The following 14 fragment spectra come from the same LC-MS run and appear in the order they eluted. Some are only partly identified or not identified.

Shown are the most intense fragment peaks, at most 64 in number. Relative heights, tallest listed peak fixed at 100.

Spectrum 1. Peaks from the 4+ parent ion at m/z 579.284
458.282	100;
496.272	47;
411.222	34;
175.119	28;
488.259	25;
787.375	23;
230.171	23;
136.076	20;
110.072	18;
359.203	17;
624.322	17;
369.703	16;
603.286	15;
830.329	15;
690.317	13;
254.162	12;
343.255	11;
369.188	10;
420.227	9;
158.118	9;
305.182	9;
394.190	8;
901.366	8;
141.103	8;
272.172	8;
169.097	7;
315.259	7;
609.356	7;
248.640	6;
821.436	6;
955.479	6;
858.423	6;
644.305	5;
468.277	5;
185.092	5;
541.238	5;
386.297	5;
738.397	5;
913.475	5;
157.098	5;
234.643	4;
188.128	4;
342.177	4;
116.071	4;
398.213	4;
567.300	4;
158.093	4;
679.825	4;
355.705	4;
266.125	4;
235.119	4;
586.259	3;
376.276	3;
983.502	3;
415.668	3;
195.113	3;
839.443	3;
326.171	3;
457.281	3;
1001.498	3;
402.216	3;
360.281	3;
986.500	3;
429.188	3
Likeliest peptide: (tmt)-LDPRN(deam)GDSSDAPAYGAHPSR at M+1
Confidence: very likely
Mods: a TMT 6/10/11-plex tag on the N-terminus and deamidation on N5; Residues whose order the peaks leave open: P3-D10, A13-Y14, A16-H17, P18-S19
Peak labels: immonium H at 110.072 | immonium Y at 136.076 | int AP-CO at 141.103 | int PS-CO at 157.098 | y1-NH3 at 158.093 | int AP at 169.097 | y1 at 175.119 | int PS at 185.092 | intact tag at 230.171 | int HP at 235.119 | int PR at 254.162 | int GAH at 266.125 | a1 at 315.259 | y3-NH3 at 342.177 | b1 at 343.255 | y3 at 359.203 | int DPR at 369.188 | int YGAH at 429.188 | b2 at 458.282 | int PRN(deam)GD at 541.238 | y5 at 567.300 | y6 at 624.322 | b10 2+ at 644.305 | b11 2+ at 679.825 | y8 at 858.423 | y9 at 955.479

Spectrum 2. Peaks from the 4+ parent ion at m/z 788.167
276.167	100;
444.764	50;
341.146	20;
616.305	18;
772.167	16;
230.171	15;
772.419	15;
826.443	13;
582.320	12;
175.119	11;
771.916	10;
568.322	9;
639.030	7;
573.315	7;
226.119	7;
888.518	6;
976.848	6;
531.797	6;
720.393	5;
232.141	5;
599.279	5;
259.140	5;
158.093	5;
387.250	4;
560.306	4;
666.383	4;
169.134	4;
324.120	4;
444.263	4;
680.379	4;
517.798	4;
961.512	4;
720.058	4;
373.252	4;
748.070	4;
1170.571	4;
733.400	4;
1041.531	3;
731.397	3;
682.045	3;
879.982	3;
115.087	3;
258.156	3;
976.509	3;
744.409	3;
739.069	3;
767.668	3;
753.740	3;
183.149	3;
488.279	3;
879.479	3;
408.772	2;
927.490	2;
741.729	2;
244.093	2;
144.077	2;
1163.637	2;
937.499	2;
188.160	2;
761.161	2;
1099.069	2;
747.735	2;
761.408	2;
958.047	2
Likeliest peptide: (tmt)-GK(tmt)EDSSTPVM(ox)K(tmt)DENTPIPQDTR at M+1
Confidence: very likely
Mods: a TMT 6/10/11-plex tag on the N-terminus, a TMT 6/10/11-plex tag on K2, oxidation on M10 and a TMT 6/10/11-plex tag on K11; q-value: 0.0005; Residues whose order the peaks leave open: G1-E3, P8-V9, M10-D12, P16-I17, P18-D20
Peak labels: y1-NH3 at 158.093 | y1 at 175.119 | int PQ at 226.119 | intact tag at 230.171 | int EN at 244.093 | y2-H2O at 258.156 | y2-NH3 at 259.140 | y2 at 276.167 | int PQD at 341.146 | b3 2+ at 387.250 | b4 2+ at 444.764 | b5 2+ at 488.279 | b6 2+ at 531.797 | b7-H2O 2+ at 573.315 | b7 2+ at 582.320 | y5-NH3 at 599.279 | y5 at 616.305 | b9 2+ at 680.379 | p-CH4SO 4+ at 771.916 | p-CH4SO 4+ M+1 at 772.167 | p-CH4SO 4+ M+2 at 772.419 | y7 at 826.443 | b4 at 888.518 | y8 at 927.490 | y9 at 1041.531 | b7 at 1163.637 | y10 at 1170.571

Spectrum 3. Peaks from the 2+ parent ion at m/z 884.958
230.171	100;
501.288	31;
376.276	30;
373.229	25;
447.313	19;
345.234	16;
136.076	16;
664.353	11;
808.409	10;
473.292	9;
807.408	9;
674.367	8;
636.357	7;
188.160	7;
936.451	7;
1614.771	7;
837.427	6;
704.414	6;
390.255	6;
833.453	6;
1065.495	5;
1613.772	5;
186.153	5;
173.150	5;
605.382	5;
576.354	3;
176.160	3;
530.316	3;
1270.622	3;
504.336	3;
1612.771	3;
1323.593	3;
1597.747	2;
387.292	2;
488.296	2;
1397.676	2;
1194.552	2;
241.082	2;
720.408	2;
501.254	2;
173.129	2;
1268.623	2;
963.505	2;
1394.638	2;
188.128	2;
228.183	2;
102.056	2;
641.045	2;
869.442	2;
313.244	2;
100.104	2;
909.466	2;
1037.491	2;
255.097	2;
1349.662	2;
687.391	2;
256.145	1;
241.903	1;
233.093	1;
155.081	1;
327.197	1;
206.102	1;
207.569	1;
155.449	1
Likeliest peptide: (tmt)-E(me)QYE(me)EEQEAK(tmt)
Confidence: very likely
Mods: a TMT 6/10/11-plex tag on the N-terminus, methylation on E1, methylation on E4 and a TMT 6/10/11-plex tag on K10; Residues whose order the peaks leave open: none
Peak labels: immonium E at 102.056 | immonium Y at 136.076 | intact tag at 230.171 | a1 at 345.234 | b1 at 373.229 | y1 at 376.276 | y2 at 447.313 | a2 at 473.292 | b2 at 501.288 | y3 at 576.354 | a3 at 636.357 | b3 at 664.353 | y4-NH3 at 687.391 | y4 at 704.414 | b4 at 807.408 | y5 at 833.453 | b5 at 936.451 | b6 at 1065.495 | y8 at 1268.623

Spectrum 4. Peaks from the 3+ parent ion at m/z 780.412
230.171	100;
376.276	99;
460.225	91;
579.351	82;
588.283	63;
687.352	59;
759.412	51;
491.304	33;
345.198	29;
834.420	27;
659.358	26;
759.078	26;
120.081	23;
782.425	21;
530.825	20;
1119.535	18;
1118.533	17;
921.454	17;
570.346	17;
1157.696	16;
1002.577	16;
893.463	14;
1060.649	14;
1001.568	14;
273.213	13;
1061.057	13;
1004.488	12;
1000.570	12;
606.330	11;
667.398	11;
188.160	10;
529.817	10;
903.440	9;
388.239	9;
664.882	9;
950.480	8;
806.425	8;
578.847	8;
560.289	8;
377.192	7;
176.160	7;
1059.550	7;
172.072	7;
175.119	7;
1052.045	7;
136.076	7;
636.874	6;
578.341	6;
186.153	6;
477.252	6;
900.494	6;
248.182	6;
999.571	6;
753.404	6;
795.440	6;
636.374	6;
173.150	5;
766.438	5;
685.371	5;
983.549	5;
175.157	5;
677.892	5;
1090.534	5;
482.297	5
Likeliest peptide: (tmt)-DDQVFSM(ox)NPPK(tmt)DDK(tmt)
Confidence: likely
Peak labels: immonium F at 120.081 | intact tag at 230.171 | b1 at 345.198 | y1 at 376.276 | b2 at 460.225 | y4 2+ at 482.297 | y2 at 491.304 | y5 2+ at 530.825 | a3 at 560.289 | y6-H2O 2+ at 570.346 | y6 2+ at 579.351 | b3 at 588.283 | y3 at 606.330 | y7 2+ at 636.374 | y7 2+ M+1 at 636.874 | a4 at 659.358 | int PPK(tmt)D at 667.398 | int PK(tmt)DD at 685.371 | b4 at 687.352 | y9 2+ at 753.404 | p-CH4SO 3+ at 759.078 | p-CH4SO 3+ M+1 at 759.412 | int PPK(tmt)DD at 782.425 | a5 at 806.425 | b5 at 834.420 | a6 at 893.463 | b6-H2O at 903.440 | b6 at 921.454 | b7-CH4SO at 1004.488 | y5 at 1060.649 | b8-CH4SO at 1118.533 | b8-CH4SO M+1 at 1119.535 | y6 at 1157.696

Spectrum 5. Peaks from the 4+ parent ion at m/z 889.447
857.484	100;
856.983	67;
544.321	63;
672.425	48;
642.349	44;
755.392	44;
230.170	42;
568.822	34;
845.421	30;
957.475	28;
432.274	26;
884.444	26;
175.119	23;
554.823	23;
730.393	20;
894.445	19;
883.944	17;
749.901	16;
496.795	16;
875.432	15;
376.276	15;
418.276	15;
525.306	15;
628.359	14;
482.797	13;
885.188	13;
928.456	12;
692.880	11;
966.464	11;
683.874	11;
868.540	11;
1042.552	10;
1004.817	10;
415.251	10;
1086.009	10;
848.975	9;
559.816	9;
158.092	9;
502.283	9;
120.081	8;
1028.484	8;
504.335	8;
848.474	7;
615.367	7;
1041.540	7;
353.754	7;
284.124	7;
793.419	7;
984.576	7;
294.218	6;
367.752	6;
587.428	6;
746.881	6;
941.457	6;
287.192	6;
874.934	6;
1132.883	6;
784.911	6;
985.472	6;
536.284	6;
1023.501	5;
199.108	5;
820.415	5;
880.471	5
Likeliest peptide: (tmt)-K(tmt)FEEGSFTNSSDQEPEGLRPSGGDVQAAR at M+1
Confidence: near certain
Mods: a TMT 6/10/11-plex tag on the N-terminus and a TMT 6/10/11-plex tag on K1; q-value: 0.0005; Residues whose order the peaks leave open: F7-T8, Q13-E14, P15-R19, P20-D24, V25-A28
Peak labels: immonium F at 120.081 | y1-NH3 at 158.092 | y1 at 175.119 | intact tag at 230.170 | int PEG at 284.124 | b1 2+ at 294.218 | b2 2+ at 367.752 | b3 2+ at 432.274 | b4 2+ at 496.795 | b5 2+ at 525.306 | y5 at 544.321 | b6-H2O 2+ at 559.816 | b6 2+ at 568.822 | b1 at 587.428 | b8-H2O 2+ at 683.874 | b8 2+ at 692.880 | y15-NH3 2+ at 746.881 | b9 2+ at 749.901 | y15 2+ at 755.392 | b10-NH3 2+ at 784.911 | b10 2+ at 793.419 | y17-H2O 2+ at 874.934 | y17-NH3 2+ at 875.432 | y17 2+ at 883.944 | y17 2+ M+1 at 884.444 | b12 2+ at 894.445 | y18 2+ at 941.457 | y10 at 957.475 | y20 2+ at 1028.484

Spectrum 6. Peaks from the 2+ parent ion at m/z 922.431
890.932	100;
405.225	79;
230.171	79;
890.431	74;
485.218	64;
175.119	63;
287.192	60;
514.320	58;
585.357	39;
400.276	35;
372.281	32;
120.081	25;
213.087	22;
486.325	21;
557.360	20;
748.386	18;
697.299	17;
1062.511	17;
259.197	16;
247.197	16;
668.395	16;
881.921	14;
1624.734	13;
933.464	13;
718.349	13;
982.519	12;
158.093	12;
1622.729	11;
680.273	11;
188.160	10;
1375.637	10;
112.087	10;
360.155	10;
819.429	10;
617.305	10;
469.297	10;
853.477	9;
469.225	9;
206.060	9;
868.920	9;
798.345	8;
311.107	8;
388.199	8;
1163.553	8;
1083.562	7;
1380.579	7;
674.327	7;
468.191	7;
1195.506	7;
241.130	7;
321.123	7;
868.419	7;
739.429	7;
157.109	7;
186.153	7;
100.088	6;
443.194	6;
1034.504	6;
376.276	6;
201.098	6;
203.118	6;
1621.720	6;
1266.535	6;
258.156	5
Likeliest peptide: (tmt)-GLNAM(diox)ANETPDFM(ox)R
Confidence: very likely
Mods: a TMT 6/10/11-plex tag on the N-terminus, dioxidation on M5 and oxidation on M13; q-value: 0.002; Residues whose order the peaks leave open: P10-D11, F12-M13
Peak labels: immonium R-NH3 at 112.087 | immonium F at 120.081 | y1-H2O at 157.109 | y1-NH3 at 158.093 | y1 at 175.119 | intact tag at 230.171 | y2-CH4SO at 258.156 | a1 at 259.197 | b1 at 287.192 | int PDF at 360.155 | a2 at 372.281 | b2 at 400.276 | y3-CH4SO at 405.225 | y3 at 469.225 | a3 at 486.325 | b3 at 514.320 | a4 at 557.360 | b4 at 585.357 | y5-CH4SO at 617.305 | y6-CH4SO at 718.349 | b5 at 748.386 | b6 at 819.429 | p-CH4SO 2+ at 890.431 | p-CH4SO 2+ M+1 at 890.932 | b7 at 933.464 | b8 at 1062.511 | b9 at 1163.553 | y10-CH4SO at 1195.506 | b11 at 1375.637 | y12-CH4SO at 1380.579

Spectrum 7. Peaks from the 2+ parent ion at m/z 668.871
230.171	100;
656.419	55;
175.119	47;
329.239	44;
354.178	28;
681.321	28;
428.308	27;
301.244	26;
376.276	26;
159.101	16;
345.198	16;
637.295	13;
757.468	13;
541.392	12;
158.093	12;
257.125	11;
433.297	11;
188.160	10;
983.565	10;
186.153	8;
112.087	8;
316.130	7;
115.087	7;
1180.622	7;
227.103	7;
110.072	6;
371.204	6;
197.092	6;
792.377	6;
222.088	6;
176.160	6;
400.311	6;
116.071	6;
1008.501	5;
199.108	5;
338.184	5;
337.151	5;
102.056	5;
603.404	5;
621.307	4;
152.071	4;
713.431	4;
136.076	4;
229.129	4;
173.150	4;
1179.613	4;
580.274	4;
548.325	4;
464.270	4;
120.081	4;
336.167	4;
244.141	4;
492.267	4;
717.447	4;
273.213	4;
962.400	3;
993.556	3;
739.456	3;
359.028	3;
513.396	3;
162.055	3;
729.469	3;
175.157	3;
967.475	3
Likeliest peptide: unassigned

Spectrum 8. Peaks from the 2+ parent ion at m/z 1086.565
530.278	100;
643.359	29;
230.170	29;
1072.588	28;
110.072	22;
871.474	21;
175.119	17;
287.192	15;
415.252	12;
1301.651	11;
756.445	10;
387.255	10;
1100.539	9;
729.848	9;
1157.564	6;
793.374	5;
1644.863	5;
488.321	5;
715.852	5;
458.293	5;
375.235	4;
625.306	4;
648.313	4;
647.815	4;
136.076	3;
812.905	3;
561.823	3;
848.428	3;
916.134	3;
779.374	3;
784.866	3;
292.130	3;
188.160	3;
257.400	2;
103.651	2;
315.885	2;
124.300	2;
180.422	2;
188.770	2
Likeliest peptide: (tmt)-GQDLIDNN(deam)GHYQVIVTR
Confidence: near certain
Mods: a TMT 6/10/11-plex tag on the N-terminus and deamidation on N8; Residues whose order the peaks leave open: N7-N8, Y11-Q12, V15-T16
Peak labels: immonium H at 110.072 | immonium Y at 136.076 | y1 at 175.119 | intact tag at 230.170 | b1 at 287.192 | int YQ at 292.130 | y3 at 375.235 | a2 at 387.255 | b2 at 415.252 | y4 at 488.321 | b3 at 530.278 | b4 at 643.359 | b10 2+ at 647.815 | b10 2+ M+1 at 648.313 | b5 at 756.445 | b12-NH3 2+ at 784.866 | b12 2+ at 793.374 | b6 at 871.474 | y9 at 1072.588 | b8 at 1100.539 | b9 at 1157.564 | y11 at 1301.651

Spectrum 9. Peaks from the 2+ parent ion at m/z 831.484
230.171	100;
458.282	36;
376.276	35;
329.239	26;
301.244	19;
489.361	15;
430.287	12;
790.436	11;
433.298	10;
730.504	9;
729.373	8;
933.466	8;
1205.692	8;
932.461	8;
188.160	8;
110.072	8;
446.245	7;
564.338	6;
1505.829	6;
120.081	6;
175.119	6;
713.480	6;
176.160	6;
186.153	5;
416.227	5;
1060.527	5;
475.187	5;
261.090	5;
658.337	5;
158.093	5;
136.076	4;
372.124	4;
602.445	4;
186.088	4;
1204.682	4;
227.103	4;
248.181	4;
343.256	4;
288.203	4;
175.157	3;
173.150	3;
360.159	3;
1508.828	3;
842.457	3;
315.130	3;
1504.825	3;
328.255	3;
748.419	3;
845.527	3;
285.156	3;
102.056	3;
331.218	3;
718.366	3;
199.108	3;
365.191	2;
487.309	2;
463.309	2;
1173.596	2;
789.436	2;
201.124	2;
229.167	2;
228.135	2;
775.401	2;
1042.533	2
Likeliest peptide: (tmt)-VEP(ox)M(ox)VDQLLK(tmt)
Confidence: very likely
Mods: a TMT 6/10/11-plex tag on the N-terminus, oxidation on P3, oxidation on M4 and a TMT 6/10/11-plex tag on K10; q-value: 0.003; Residues whose order the peaks leave open: P3-M4
Peak labels: immonium E at 102.056 | intact tag at 230.171 | a1 at 301.244 | b1 at 329.239 | int P(ox)M(ox)V at 360.159 | y1 at 376.276 | a2 at 430.287 | b2 at 458.282 | int P(ox)M(ox)VD at 475.187 | y2 at 489.361 | y3 at 602.445 | y4-NH3 at 713.480 | b4 at 718.366 | y4 at 730.504 | y5 at 845.527 | b6 at 932.461 | b6 M+1 at 933.466 | b7 at 1060.527 | b8 at 1173.596 | y8 at 1204.682

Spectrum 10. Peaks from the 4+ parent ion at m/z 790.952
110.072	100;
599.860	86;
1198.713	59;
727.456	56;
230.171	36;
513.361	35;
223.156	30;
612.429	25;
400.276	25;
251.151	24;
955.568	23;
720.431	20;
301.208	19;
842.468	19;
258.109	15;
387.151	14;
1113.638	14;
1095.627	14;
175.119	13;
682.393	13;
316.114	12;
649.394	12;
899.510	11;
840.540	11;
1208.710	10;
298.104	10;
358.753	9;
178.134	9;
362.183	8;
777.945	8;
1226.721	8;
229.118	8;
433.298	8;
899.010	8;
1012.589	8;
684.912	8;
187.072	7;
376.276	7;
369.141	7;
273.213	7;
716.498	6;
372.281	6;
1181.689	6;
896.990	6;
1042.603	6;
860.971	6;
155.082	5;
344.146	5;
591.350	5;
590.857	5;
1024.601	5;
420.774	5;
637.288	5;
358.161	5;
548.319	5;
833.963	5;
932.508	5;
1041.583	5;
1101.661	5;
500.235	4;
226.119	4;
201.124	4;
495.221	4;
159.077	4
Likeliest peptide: (tmt)-AVLVDLN(deam)GTLHIEDAAVPGAQEALK(tmt)R at M+1
Confidence: very likely
Mods: a TMT 6/10/11-plex tag on the N-terminus, deamidation on N7 and a TMT 6/10/11-plex tag on K25; Residues whose order the peaks leave open: G19-E22, A23-K25
Peak labels: immonium H at 110.072 | int PG at 155.082 | int GT at 159.077 | y1 at 175.119 | int DA at 187.072 | int DL-CO at 201.124 | int LH-CO at 223.156 | int PGA at 226.119 | int DL at 229.118 | intact tag at 230.171 | int LH at 251.151 | int QE at 258.109 | a1 at 273.213 | int EDA-H2O at 298.104 | b1 at 301.208 | int EDA at 316.114 | int DLN(deam) at 344.146 | int IED at 358.161 | y4 2+ at 358.753 | a2 at 372.281 | int EDAA at 387.151 | b2 at 400.276 | int HIED at 495.221 | b3 at 513.361 | y9-H2O 2+ at 590.857 | y9-NH3 2+ at 591.350 | y9 2+ at 599.860 | b4 at 612.429 | y10 2+ at 649.394 | b11 2+ at 682.393 | y11 2+ at 684.912 | y4 at 716.498 | y12 2+ at 720.431 | b5 at 727.456 | y13 2+ at 777.945 | b6 at 840.540 | y14 2+ at 842.468 | b14 2+ at 860.971 | y15 2+ at 899.010 | y15 2+ M+1 at 899.510 | b7 at 955.568 | b8 at 1012.589 | b9-H2O at 1095.627 | y8 at 1101.661 | b9 at 1113.638 | y9-NH3 at 1181.689 | y9 at 1198.713 | b10-H2O at 1208.710 | b10 at 1226.721

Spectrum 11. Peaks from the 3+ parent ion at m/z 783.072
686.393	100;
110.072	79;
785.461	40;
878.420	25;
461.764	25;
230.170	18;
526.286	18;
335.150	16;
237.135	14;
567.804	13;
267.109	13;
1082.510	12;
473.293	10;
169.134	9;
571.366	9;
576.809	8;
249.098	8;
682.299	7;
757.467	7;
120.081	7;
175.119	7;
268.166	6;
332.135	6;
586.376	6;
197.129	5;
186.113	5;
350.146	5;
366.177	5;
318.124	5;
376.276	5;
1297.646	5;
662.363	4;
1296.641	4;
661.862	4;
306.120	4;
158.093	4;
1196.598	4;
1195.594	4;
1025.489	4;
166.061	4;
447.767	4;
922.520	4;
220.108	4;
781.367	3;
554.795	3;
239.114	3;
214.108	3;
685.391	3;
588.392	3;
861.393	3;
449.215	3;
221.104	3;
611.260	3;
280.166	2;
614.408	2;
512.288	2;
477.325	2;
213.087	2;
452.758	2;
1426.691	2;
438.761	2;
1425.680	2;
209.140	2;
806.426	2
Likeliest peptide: (tmt)-LK(succ)DVHETLGFPVAFEC(cam)R
Confidence: very likely
Mods: a TMT 6/10/11-plex tag on the N-terminus, succinylation on K2 and carbamidomethylation on C16; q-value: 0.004; Residues whose order the peaks leave open: L1-K2, F14-E15
Peak labels: immonium H at 110.072 | immonium F at 120.081 | y1-NH3 at 158.093 | int PV-CO at 169.134 | y1 at 175.119 | int PV at 197.129 | int VH-CO at 209.140 | intact tag at 230.170 | int VH at 237.135 | int HE-CO at 239.114 | int HE-H2O at 249.098 | int HE at 267.109 | int PVA at 268.166 | y2-NH3 at 318.124 | y2 at 335.150 | int VHE at 366.177 | b5-H2O 2+ at 452.758 | b5 2+ at 461.764 | b6 2+ at 526.286 | b7-H2O 2+ at 567.804 | b2 at 571.366 | b7 2+ at 576.809 | y4 at 611.260 | b9 2+ at 661.862 | b9 2+ M+1 at 662.363 | y5 at 682.299 | b3 at 686.393 | a4 at 757.467 | y6 at 781.367 | b4 at 785.461 | y7-NH3 at 861.393 | y7 at 878.420 | b5 at 922.520 | y8 at 1025.489 | y9 at 1082.510 | y10 at 1195.594 | y10 M+1 at 1196.598 | y11 at 1296.641 | y11 M+1 at 1297.646 | y12 at 1425.680 | y12 M+1 at 1426.691

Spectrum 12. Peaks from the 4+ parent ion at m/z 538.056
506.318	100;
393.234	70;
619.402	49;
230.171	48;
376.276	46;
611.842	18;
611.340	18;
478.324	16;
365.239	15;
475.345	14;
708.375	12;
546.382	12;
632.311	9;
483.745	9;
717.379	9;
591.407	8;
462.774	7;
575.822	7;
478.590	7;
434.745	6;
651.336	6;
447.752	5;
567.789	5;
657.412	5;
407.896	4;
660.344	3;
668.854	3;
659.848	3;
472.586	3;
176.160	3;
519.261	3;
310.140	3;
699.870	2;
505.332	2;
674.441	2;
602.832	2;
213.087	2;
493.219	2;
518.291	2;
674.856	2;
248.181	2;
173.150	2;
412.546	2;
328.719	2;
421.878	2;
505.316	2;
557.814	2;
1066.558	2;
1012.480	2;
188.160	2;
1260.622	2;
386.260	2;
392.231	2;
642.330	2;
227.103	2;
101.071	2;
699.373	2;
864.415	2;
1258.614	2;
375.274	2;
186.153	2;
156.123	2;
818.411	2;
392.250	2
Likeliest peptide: no peptide assigned

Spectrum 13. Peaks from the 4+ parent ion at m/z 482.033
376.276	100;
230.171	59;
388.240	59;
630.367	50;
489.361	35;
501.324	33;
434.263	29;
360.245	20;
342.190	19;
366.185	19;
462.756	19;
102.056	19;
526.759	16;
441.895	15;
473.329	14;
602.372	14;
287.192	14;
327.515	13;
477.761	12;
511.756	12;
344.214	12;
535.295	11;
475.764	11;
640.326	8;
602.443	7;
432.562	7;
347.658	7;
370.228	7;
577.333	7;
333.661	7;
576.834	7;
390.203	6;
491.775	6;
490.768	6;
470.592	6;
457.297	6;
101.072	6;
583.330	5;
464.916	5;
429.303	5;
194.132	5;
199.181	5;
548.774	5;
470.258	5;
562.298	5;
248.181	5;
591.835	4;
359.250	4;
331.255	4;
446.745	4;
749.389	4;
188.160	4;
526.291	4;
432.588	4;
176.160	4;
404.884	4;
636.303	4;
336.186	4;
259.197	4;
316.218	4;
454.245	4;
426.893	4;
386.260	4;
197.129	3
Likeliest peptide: (tmt)-GTIEILSDVQLIK(tmt) plus a calcium ion in place of two protons (+37.947 Da), site not determined
Confidence: very likely
Peak labels: immonium Q at 101.072 | immonium E at 102.056 | intact tag at 230.171 | a1 at 259.197 | b1 at 287.192 | y1-NH3 at 359.250 | a2 at 360.245 | b2-H2O at 370.228 | y1 at 376.276 | b2 at 388.240 | a3 at 473.329 | y2 at 489.361 | y6 2+ at 491.775 | b3 at 501.324 | y7-H2O 2+ at 526.291 | y7 2+ at 535.295 | y8 2+ at 591.835 | a4 at 602.372 | y3 at 602.443 | b4 at 630.367

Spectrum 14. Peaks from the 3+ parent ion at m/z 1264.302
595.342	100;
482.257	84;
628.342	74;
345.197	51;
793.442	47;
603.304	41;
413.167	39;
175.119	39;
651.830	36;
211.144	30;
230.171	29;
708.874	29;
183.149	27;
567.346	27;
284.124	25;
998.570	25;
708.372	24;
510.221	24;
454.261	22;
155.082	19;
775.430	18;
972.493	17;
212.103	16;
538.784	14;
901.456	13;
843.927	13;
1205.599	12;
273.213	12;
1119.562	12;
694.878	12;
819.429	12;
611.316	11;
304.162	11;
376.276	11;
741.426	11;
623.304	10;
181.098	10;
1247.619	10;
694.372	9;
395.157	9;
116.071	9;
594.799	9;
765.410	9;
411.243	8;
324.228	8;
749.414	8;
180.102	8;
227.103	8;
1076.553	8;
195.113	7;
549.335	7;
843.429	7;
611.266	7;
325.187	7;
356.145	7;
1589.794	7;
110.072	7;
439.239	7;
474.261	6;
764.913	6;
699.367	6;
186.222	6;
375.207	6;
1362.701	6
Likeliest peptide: (tmt)-DHLPTPGEEPLILM(ox)C(cam)GPPPMIQFAC(cam)LPNLER at M+3
Confidence: likely
Could also be: (tmt)-DHLPTPGEEPLILM(ox)C(cam)GPPPMIQ(deam)FAC(cam)LPNLER at M+2 [long shot]; (tmt)-DHLPTPGEEPLILMC(cam)GPPPM(ox)IQFAC(cam)LPNLER at M+3 [long shot]; (tmt)-DHLPTPGEEPLILMC(cam)GP(ox)PPMIQFAC(cam)LPNLER at M+3 [long shot]
Peak labels, assuming the first: immonium H at 110.072 | int PG at 155.082 | y1 at 175.119 | int LP-CO at 183.149 | int PP at 195.113 | int LP at 211.144 | int PN at 212.103 | int EP at 227.103 | intact tag at 230.171 | int PGE at 284.124 | y2 at 304.162 | int PLI at 324.228 | int LPN at 325.187 | b1 at 345.197 | int EEP at 356.145 | int PGEE at 413.167 | int PPMI at 439.239 | a2 at 454.261 | b7 2+ at 474.261 | b2 at 482.257 | int PGEEP at 510.221 | b8 2+ at 538.784 | a3 at 567.346 | b3 at 595.342 | b9 2+ at 603.304 | int PTPGEE at 611.266 | y5-NH3 at 611.316 | int PGEEPL at 623.304 | y5 at 628.342 | b10 2+ at 651.830 | b11-H2O 2+ at 699.367 | b11 2+ at 708.372 | b11 2+ M+1 at 708.874 | y6 at 741.426 | b12 2+ at 764.913 | b12 2+ M+1 at 765.410 | b5-H2O at 775.430 | b5 at 793.442 | y14 2+ at 843.429 | y14 2+ M+1 at 843.927 | y7 at 901.456 | y8 at 972.493 | b8 at 1076.553 | y9 at 1119.562 | b9 at 1205.599 | y10 at 1247.619

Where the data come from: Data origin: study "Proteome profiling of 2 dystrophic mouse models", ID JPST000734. Derived from Mus musculus. Sample conditions: strain: C57BL/6 background; material: tibialis anterior muscle; health: mixed: healthy and Duchenne muscular dystrophy models; time: 80 weeks of age; multiplexed genotypes: wild type, mdx, mdx52 (3 mice each); fraction: IEF fraction 39. Enzymatic digestion was performed using trypsin. Instrument and fragmentation method: Q Exactive, HCD.